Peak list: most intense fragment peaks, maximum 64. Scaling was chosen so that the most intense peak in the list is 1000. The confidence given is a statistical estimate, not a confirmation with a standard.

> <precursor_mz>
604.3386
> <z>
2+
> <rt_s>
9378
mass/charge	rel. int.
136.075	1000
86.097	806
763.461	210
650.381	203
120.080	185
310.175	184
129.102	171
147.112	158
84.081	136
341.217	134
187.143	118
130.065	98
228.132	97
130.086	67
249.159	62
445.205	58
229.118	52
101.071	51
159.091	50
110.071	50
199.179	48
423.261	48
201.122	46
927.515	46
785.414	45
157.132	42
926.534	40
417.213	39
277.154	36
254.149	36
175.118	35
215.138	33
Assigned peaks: immonium Y 136.075, immonium L/I 86.097, y6 763.461, y5 650.381, y2 310.175, y1-H2O 129.102, y1 147.112, immonium K-NH3 84.081, int. LNL 341.217, int. LN 228.132, y1-NH3 130.086, int. IY-CO 249.159, b4 445.205, immonium Q 101.071, y3 423.261, b7 785.414, y7 926.534, a4 417.213, int. IY 277.154, a3 254.149
Peptide call: (pyro)-QGIYLNLLYK, probability 0.99
Chemical formula: C59H90N12O15
Calculated monoisotopic mass: 1206.6649 Da
Precursor error: -1.8 ppm
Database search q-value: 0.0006
Species: Saccharomyces cerevisiae
Observed mass: 1206.663 Da

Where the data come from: The sample material stems from Saccharomyces cerevisiae. Sample conditions: material: whole cell lysate, affinity pulldown eluate; medium: YPD; time: mid-exponential phase. Protease for the digest: trypsin. MS used: Q Exactive.